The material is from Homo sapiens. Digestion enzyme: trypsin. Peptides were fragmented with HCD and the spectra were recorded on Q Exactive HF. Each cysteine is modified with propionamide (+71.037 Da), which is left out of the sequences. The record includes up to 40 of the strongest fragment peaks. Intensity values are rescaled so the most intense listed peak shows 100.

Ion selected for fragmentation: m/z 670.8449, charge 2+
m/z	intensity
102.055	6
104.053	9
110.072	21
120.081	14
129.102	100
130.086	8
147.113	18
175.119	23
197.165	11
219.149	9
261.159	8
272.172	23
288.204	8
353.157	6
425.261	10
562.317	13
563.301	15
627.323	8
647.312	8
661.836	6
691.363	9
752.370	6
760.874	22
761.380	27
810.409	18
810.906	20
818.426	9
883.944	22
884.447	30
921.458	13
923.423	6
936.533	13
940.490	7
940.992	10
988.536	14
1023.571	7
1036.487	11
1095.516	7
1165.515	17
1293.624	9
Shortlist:
#1 SGAHGIGDVETAVK - 99%
Intensity explained: 37%
Backbone bonds with an ion: 7 of 13
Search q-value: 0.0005
From protein: CAP-Gly domain-containing linker protein 4 (CLIP4, Q8N3C7)
Order not fixed by the main ion series: G2-A3, G5-I6, G7-E10, T11-A12
Peak labels:
102.055: imm. E
110.072: imm. H
129.102: y1-H2O
130.086: y1-NH3
147.113: y1
353.157: b4
563.301: y11²⁺
627.323: y13²⁺
661.836: prec-H2O²⁺
818.426: y8
923.423: b10
988.536: y10
1095.516: b12